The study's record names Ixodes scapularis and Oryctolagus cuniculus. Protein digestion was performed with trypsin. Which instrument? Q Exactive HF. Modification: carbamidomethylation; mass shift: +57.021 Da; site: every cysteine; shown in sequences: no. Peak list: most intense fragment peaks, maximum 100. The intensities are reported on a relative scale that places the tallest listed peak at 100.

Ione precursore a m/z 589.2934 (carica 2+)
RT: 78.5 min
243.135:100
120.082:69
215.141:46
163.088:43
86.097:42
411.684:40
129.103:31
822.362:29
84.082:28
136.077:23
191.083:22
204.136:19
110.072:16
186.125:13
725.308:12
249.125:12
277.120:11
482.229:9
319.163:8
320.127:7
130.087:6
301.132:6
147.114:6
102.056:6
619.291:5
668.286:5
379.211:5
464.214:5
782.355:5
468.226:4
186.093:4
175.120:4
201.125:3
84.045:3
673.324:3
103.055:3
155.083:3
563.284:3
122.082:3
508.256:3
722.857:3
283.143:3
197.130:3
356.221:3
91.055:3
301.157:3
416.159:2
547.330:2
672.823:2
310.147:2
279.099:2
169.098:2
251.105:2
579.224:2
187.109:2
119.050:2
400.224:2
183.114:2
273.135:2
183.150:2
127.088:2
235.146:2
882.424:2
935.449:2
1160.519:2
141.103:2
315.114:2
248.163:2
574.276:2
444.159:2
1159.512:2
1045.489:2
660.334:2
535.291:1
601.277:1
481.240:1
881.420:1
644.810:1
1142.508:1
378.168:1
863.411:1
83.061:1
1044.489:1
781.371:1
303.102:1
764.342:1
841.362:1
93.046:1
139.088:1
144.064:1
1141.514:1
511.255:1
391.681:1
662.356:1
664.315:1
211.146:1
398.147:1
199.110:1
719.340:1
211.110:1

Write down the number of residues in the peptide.
10 residues long.

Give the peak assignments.
imm E-H2O 84.05 | imm L/I 86.10 | imm E 102.06 | imm F 120.08 | int. PG-CO 127.09 | int. PG 155.08 | y1 175.12 | int. IP-CO 183.15 | int. IP 211.15 | a2 215.14 | b2 243.14 | int. PGC 315.11 | b3 356.22 | y3 379.21 | y7 2+ 411.68 | int. PGCE 444.16 | y8 2+ 468.23 | y4 508.26 | y5 668.29 | y6 725.31 | y7 822.36 | y8 935.45

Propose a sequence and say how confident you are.
1. LEIPGCEGFR: 0.99

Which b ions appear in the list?
b2 and b3.

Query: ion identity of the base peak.
m/z: 243.135 | Ion: b2 | Description: the first 2 residues (LE), charge 1+

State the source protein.
Putative lysosomal acid phosphatase (A0A4D5S8C1, Ixodes scapularis), residues 395 to 404 (other genes whose proteins hold it: 2).